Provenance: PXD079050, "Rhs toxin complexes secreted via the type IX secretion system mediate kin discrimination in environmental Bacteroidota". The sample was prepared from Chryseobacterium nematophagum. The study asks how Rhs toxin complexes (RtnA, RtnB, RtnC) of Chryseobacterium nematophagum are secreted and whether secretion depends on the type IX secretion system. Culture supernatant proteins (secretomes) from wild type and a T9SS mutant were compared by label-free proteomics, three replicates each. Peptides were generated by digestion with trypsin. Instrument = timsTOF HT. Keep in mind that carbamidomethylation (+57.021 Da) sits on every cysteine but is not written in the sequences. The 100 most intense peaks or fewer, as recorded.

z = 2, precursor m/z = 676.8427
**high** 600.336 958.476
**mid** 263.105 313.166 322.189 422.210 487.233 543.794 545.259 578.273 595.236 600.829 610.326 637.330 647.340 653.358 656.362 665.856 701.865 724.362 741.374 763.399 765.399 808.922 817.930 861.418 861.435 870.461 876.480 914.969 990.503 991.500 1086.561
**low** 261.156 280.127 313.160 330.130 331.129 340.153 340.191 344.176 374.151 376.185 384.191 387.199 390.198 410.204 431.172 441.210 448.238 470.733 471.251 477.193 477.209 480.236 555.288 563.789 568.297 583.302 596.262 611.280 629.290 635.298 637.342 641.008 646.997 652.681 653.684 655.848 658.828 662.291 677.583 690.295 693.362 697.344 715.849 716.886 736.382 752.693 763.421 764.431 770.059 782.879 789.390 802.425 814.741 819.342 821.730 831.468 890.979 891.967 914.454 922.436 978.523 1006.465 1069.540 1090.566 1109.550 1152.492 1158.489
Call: FDVDLYPLENK [secure, 99%]
Calculated monoisotopic mass: 1351.6660 Da
Precursor mass error: +3.6 ppm
Matched intensity: 21%
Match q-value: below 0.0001
Order not fixed by the main ion series: F1-D2, V3-D4, P7-L8, N10-K11
Fragment ions:
* 261.16 = y2
* 390.20 = y3
* 600.34 = y5
* 763.40 = y6
* 876.48 = y7
* 1090.57 = y9
* 263.11 = b2
* 477.19 = b4
* 583.30 = y5-NH3
* 330.13 = DVD internal